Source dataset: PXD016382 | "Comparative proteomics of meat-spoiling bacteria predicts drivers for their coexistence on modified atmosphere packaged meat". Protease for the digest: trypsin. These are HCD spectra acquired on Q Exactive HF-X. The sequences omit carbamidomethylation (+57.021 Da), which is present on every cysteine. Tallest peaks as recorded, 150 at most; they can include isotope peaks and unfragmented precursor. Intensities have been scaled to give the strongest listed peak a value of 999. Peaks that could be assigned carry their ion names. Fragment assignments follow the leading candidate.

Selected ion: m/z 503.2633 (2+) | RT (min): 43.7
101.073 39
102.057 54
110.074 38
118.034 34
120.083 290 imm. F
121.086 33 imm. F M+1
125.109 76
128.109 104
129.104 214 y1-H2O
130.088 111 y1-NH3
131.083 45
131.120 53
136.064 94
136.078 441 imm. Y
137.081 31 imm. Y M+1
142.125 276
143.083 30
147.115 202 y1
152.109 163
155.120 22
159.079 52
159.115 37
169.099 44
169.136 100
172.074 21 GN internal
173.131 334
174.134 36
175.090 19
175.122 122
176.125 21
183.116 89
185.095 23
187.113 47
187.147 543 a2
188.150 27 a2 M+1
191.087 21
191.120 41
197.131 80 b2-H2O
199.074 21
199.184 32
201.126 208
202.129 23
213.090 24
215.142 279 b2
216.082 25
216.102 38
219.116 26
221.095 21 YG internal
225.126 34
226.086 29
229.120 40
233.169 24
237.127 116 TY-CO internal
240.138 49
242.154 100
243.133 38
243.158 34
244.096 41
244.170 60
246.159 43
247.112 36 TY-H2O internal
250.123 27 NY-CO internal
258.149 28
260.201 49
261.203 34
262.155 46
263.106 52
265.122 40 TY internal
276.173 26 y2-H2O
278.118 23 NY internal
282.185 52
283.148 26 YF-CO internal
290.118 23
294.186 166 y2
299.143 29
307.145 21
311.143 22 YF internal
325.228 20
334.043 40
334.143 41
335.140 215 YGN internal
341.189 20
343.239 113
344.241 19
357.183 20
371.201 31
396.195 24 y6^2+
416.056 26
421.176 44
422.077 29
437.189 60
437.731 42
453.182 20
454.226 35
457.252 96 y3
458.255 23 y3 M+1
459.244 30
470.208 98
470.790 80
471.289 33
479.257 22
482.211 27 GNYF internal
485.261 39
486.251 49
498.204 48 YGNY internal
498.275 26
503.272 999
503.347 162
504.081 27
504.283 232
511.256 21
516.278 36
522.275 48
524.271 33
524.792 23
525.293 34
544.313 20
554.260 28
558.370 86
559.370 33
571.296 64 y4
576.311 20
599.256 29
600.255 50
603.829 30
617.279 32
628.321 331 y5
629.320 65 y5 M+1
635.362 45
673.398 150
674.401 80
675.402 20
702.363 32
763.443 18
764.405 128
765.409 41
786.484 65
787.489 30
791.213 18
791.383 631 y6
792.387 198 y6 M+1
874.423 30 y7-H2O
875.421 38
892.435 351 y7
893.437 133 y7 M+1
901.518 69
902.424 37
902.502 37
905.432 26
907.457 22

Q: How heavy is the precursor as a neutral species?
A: Applying (m/z − 1.00728) × 2 yields 1004.512 Da.

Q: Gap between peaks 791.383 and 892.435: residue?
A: The gap equals 101.052 and corresponds to threonine (T), which has a residue mass of 101.048.

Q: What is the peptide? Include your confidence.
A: LTYGNYFK, 0.99

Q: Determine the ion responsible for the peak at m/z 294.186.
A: mz=294.186; ion=y2; description=the last 2 residues (FK), charge 1+

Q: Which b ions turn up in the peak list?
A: b2.

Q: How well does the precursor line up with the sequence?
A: A theoretical m/z of 503.2556 puts the error at +15.2 ppm.

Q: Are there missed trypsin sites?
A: None present.